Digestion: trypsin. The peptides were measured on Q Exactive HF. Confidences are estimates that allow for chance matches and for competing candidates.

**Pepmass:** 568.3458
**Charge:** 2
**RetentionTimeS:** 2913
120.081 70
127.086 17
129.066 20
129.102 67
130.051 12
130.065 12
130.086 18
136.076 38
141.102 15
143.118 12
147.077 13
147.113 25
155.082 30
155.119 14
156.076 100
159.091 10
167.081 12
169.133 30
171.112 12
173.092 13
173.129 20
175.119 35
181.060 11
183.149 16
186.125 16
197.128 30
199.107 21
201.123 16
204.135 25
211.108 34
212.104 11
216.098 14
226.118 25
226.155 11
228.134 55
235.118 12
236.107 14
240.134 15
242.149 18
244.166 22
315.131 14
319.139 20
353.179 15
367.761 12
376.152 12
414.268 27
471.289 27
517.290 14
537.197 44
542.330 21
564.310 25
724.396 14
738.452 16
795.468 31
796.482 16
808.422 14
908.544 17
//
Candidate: VQLGPVAGPLGK
Chance of being right: 99%
Modified residues: none | Molecular formula: C52H90N14O14 | Share of listed intensity explained: 31% | Cleavages seen: 8 of 11 | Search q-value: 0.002 | Observed mass: 1134.677 Da
Labelled peaks:
129.102,y1-H2O+
228.134,b2+
211.108,b2-NH3+
795.468,y9+
414.268,y4+
471.289,y5+
147.113,y1+
226.118,int. AGP
204.135,y2+
542.330,y6+
130.086,y1-NH3+
908.544,y10+
186.125,y2-H2O+
738.452,y8+